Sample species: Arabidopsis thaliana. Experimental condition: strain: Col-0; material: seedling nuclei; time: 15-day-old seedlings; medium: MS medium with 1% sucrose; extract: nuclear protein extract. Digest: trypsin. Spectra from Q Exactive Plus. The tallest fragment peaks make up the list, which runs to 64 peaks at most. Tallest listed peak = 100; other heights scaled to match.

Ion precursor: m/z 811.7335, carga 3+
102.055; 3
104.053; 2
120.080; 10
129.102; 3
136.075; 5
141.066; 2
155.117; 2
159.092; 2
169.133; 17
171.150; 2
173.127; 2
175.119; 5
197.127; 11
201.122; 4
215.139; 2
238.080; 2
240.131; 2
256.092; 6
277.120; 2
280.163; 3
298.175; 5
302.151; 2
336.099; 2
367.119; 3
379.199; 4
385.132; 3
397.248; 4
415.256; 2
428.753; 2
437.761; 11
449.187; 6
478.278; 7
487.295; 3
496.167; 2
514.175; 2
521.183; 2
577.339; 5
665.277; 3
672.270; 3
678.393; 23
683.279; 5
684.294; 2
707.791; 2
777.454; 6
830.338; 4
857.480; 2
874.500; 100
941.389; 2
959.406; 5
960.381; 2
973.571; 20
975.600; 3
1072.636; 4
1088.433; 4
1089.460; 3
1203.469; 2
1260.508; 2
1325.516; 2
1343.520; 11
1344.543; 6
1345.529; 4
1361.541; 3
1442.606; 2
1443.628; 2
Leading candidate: LGMM[+15.9949]SFFEEDGTVVPVTVVGFR
ID confidence: probable
Alternative assignments: LGM[+15.9949]MSFFEEDGTVVPVTVVGFR, unlikely
Same sequence; the site is what is uncertain.
Mods: oxidation on M4
Elemental formula: C110H169N25O33S2
Theoretical neutral mass: 2432.1756 Da
Error: +1.3 ppm
Bonds covered: 15 of 21
Neutral mass: 2432.179 Da
Matched peaks, assuming the first:
m/z 175.119: y1
m/z 478.278: y4
m/z 577.339: y5
m/z 678.393: y6
m/z 777.454: y7
m/z 874.500: y8
m/z 437.761: y8++
m/z 973.571: y9
m/z 487.295: y9++
m/z 1072.636: y10
m/z 302.151: b3
m/z 449.187: b4
m/z 683.279: b6
m/z 959.406: b8
m/z 1088.433: b9
m/z 1203.469: b10
m/z 1260.508: b11
m/z 1361.541: b12
m/z 857.480: y8-NH3
m/z 428.753: y8-H2O++
m/z 665.277: b6-H2O
m/z 941.389: b8-H2O
m/z 1343.520: b12-H2O
m/z 1442.606: b13-H2O
m/z 169.133: internal-VP-CO
m/z 173.127: internal-TV-CO
m/z 197.127: internal-VP
m/z 201.122: internal-TV
m/z 277.120: internal-FE
m/z 280.163: internal-PVT-H2O
m/z 298.175: internal-PVT
m/z 102.055: immonium E
m/z 104.053: immonium M
m/z 120.080: immonium F